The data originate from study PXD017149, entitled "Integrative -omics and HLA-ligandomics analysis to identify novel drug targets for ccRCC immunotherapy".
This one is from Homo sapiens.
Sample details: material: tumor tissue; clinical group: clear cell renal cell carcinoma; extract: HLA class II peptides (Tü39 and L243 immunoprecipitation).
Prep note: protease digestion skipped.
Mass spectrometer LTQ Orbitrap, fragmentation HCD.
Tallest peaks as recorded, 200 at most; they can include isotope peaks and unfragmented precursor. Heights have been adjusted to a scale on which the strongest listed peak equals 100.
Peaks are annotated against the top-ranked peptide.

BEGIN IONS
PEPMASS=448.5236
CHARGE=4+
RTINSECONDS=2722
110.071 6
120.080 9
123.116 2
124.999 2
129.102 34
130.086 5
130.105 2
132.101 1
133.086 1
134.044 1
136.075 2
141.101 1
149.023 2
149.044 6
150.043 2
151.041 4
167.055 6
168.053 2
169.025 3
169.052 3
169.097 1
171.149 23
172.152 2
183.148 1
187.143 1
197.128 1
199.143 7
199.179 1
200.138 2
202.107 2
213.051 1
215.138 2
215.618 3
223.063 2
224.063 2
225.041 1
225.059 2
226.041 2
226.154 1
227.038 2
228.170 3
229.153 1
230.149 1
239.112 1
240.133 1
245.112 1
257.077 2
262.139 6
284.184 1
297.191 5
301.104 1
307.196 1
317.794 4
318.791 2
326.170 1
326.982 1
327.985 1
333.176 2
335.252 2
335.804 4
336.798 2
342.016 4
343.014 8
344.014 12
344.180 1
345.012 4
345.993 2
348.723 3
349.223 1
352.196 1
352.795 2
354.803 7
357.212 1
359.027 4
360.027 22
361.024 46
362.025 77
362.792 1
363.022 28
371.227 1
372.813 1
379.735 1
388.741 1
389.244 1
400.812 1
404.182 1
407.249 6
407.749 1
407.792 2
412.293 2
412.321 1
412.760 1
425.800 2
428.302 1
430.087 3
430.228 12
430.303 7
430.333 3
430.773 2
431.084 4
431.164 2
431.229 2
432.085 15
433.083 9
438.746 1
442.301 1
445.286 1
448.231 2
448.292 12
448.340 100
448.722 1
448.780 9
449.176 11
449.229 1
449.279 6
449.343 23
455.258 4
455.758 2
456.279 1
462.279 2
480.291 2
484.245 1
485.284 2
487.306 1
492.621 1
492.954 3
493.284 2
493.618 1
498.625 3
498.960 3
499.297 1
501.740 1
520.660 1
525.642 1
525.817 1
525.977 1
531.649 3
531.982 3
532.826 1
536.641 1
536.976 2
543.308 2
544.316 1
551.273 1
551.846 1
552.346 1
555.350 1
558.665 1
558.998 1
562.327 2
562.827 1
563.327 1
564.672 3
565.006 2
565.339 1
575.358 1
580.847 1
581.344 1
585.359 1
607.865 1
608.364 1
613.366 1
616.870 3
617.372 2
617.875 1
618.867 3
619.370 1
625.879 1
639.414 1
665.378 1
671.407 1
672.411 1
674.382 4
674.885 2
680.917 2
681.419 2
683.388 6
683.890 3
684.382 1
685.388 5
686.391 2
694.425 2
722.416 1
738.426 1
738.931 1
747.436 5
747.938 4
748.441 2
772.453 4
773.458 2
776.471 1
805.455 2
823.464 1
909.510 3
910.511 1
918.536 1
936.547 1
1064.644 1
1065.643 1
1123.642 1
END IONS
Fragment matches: y1 +D at 134.04, y2 +K at 262.14, y3 +A at 333.18, y4 +P at 430.23, y4^2+ at 215.62, y5 +L at 543.31, y6 +K at 671.41, y7 +T at 772.45, y8 +H at 909.51, y8^2+ at 455.26, y10 +TI at 1123.64, y10^2+ at 562.33, y11^2+ +I at 618.87, y12^2+ +E at 683.39, y13^2+ +K at 747.44, y13^3+ at 498.63, y14^3+ +V at 531.65, y15^3+ +V at 564.67, b2 +VV at 199.14, b5 +VKE at 555.35, y2-NH3 at 245.11, y12-H2O^2+ at 674.38, y13-H2O^2+ at 738.43, a2 at 171.15, imm. H at 110.07, a2 M+1 at 172.15, y8^2+ M+1 at 455.76, y13^3+ M+1 at 498.96, y13^3+ M+2 at 499.30, y14^3+ M+1 at 531.98, y5 M+1 at 544.32, y10^2+ M+1 at 562.83, y10^2+ M+2 at 563.33, y15^3+ M+1 at 565.01, y15^3+ M+2 at 565.34, y11^2+ M+1 at 619.37, y6 M+1 at 672.41, y12-H2O^2+ M+1 at 674.89, y12^2+ M+1 at 683.89, y13-H2O^2+ M+1 at 738.93, y13^2+ M+1 at 747.94, y13^2+ M+2 at 748.44, y7 M+1 at 773.46, y8 M+1 at 910.51
Candidate sequences:
- VVVKEITIHTKLPAKD (confidence 0.99)
Modifications: none
Formula: C82H143N21O23
Mass error: -0.7 ppm
Backbone bonds with an ion: 14 of 15
Protein match: Podocalyxin (PODXL, O00592)
Order taken from the database: T7-I8